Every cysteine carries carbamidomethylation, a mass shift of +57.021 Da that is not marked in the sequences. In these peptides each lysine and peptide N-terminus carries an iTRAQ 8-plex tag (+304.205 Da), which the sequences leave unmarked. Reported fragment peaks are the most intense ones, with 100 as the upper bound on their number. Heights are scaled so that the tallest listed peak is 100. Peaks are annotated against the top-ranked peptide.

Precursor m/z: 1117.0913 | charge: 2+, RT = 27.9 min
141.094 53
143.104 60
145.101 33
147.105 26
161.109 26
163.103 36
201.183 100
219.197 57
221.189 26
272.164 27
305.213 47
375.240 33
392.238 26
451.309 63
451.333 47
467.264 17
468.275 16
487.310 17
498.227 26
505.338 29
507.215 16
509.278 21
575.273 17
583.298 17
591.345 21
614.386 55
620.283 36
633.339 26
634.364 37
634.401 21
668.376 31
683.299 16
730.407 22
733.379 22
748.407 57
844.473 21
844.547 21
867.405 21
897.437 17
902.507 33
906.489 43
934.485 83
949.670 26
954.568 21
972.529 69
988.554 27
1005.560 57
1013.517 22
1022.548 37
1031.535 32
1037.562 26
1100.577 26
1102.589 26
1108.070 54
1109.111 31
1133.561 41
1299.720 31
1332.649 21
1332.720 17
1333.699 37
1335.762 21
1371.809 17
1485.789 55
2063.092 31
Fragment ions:
- intact tag, 305.213
- b(1), 392.238
- y(1), 451.309
- b(2)-H2O, 487.310
- b(2), 505.338
- y(2), 614.386
- b(3), 634.364
- b(4)-H2O, 730.407
- b(4), 748.407
- y(4), 844.473
- a(5), 906.489
- b(5), 934.485
- y(6), 972.529
- y(7), 1100.577
- precursor-H2O²⁺, 1108.070
- b(7), 1133.561
- y(10), 1485.789
Top candidate: SLENWAQQAGTEYK 0.99
Molecular formula: C85[13C]14H153N25[15N]2O31
Precursor mass error: +2.0 ppm
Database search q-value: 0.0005

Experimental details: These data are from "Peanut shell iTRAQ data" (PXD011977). The biological material was derived from Arachis hypogaea. Sample conditions: run type: fraction series; material: shell; extract: high-pH reversed-phase peptide fraction; itraq channels: mixed treatment conditions. The sample was digested using trypsin. Instrument = TripleTOF 5600.